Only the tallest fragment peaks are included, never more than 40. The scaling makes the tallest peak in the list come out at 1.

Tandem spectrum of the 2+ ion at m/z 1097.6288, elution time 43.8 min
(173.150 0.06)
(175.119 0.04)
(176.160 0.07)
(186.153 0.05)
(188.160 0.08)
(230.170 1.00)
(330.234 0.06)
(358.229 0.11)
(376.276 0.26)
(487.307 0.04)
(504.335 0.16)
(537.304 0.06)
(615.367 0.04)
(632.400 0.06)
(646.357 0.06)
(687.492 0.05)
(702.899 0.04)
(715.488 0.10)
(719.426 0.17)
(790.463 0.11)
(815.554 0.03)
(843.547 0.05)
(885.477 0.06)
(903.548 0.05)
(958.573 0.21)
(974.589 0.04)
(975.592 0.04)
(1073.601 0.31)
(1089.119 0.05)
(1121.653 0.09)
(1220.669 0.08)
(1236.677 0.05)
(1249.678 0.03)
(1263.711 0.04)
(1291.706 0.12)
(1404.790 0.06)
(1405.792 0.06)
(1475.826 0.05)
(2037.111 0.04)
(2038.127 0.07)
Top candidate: [+229.1629]-QK[+229.1629]QDDFALASQQK[+229.1629]
Chance of being right: 99%
Lower-ranked matches: nothing close
Chemical formula: C88[13C]12H163N22[15N]3O29; Theoretical neutral mass: 2193.2362 Da; Precursor mass error: +3.1 ppm; Intensity explained: 86%; Protein: 3-ketoacyl-CoA thiolase A, peroxisomal (Acaa1a, Q921H8); Position in protein: 197-209; Protein's organism: Mus musculus
Marked peaks: whole tag (230.170), a1 (330.234), b1 (358.229), y1 (376.276), y2-17 (487.307), y2 (504.335), y3-17 (615.367), y3 (632.400), b7^2 (646.357), a2 (687.492), b8^2 (702.899), b2 (715.488), y4 (719.426), y5 (790.463), a3 (815.554), b3 (843.547), y6 (903.548), b4 (958.573), y7 (974.589), y7 13C (975.592), b5 (1073.601), p-17^2 (1089.119), y8 (1121.653), b6 (1220.669), y9 (1236.677), a7 (1263.711), b7 (1291.706), b8 (1404.790), b8 13C (1405.792), b9 (1475.826)

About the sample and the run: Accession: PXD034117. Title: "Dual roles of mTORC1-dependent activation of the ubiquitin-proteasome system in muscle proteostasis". Origin (species): Mus musculus. Sample details: material: skeletal muscle. Protease for the digest: trypsin. Spectra were acquired on Q Exactive HF.